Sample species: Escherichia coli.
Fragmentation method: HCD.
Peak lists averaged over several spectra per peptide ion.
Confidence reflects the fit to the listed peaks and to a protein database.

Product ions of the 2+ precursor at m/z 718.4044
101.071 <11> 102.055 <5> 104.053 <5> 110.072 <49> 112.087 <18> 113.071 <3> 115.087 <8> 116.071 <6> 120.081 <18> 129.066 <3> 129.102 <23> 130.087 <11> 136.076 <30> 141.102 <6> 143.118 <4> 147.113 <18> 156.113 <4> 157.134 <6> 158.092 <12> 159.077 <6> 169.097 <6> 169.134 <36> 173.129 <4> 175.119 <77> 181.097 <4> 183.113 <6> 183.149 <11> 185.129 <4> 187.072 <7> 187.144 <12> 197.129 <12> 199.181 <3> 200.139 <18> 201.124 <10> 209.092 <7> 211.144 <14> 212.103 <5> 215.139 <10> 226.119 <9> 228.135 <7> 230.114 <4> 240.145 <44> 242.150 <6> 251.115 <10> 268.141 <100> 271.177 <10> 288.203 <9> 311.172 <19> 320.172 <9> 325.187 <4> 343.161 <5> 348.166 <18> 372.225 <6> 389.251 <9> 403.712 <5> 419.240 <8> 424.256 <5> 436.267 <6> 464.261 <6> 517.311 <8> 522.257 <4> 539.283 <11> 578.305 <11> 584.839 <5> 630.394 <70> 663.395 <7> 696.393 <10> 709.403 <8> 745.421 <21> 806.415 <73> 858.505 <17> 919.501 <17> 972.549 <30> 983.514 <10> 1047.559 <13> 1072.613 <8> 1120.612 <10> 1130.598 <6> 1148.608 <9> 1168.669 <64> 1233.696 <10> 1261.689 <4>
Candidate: Q[Gln->pyro-Glu]RPVNLDLQTIR
Match confidence: 99%
Monoisotopic mass: 1434.7943 Da | Matched intensity: 71% | From protein: Succinate dehydrogenase cytochrome b556 subunit (sdhC, P69054) | Taxon: Escherichia coli | Stretches of unproven order: Q1-R2, P3-V4
Peak annotations: 101.071 (Imm-Q), 112.087 (Imm-R-NH3), 158.092 (y_1-NH3), 169.134 (int(PV-CO)), 175.119 (y_1), 187.144 (int(TI-CO)), 197.129 (int(PV)), 200.139 (int(NL-CO)), 212.103 (int(QT-H2O)), 215.139 (int(TI)), 228.135 (int(NL)), 230.114 (int(QT)), 240.145 (a_2), 242.150 (int(LQ)), 251.115 (b_2-NH3), 268.141 (b_2), 271.177 (y_2-NH3), 288.203 (y_2), 311.172 (int(PVN)), 343.161 (int(NLD)), 348.166 (b_3-NH3), 372.225 (y_3-NH3), 389.251 (y_3), 403.712 (b_7^2+), 424.256 (int(PVNL)), 436.267 (a_4), 464.261 (b_4), 517.311 (y_4), 539.283 (int(PVNLD)), 578.305 (b_5), 584.839 (y_10^2+), 630.394 (y_5), 709.403 (p-H2O^2+), 745.421 (y_6), 806.415 (b_7), 858.505 (y_7), 919.501 (b_8), 972.549 (y_8), 1047.559 (b_9), 1120.612 (a_10), 1130.598 (b_10-H2O), 1148.608 (b_10), 1168.669 (y_10), 1233.696 (a_11), 1261.689 (b_11)